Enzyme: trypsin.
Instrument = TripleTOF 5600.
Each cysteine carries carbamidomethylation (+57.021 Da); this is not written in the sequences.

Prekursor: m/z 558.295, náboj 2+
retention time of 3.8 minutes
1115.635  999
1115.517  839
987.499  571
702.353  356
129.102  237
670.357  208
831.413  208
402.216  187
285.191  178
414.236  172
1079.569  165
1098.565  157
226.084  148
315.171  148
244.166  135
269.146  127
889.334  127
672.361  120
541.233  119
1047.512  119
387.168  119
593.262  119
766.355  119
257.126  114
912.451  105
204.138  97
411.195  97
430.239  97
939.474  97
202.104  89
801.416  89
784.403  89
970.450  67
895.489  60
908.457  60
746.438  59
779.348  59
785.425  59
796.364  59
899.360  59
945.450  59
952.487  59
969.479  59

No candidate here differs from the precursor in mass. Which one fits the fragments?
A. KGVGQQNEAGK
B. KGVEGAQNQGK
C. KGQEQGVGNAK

(B)
b and y ions that find a matching peak: 4 for A, 8 for B and 3 for C.

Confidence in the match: secure
Interpreted peaks: 987.499 [y10], 702.353 [y7], 129.102 [y1-H2O], 670.357 [b7], 285.191 [b3], 414.236 [b4], 315.171 [y3-NH3], 257.126 [int GAQ], 912.451 [b9], 784.403 [b8], 970.450 [y10-NH3], 969.479 [b10]